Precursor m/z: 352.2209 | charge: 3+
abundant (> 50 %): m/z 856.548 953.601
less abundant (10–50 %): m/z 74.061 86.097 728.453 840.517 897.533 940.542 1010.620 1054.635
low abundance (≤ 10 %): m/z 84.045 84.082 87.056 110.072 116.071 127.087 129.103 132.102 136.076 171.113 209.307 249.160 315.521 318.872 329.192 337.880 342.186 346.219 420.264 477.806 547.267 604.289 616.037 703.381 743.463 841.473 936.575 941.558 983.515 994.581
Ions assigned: 953.601 is y8, 856.548 is y7, 86.097 is imm L/I, 728.453 is y6, 74.061 is a1, 84.082 is imm K-NH3, 346.219 is p-H2O+++, 936.575 is y8-NH3, 171.113 is a2, 132.102 is y1, 420.264 is y7-NH3++, 342.186 is int. ANR, 87.056 is imm N
Peptide: TPKANRRVL (confident)
PTMs: none; Calculated mass: 1053.6407 Da; Error: +0.2 ppm; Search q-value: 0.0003

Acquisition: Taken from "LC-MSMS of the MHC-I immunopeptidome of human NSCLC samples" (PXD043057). Source species: Homo sapiens. Recorded for this sample: material: lung tumor tissue; clinical group: non-small cell lung carcinoma; extract: MHC class I immunoprecipitation (W6/32), eluted peptides. Peptides analyzed as is, no protease digest. Tandem mass spectra were obtained on orbitrap.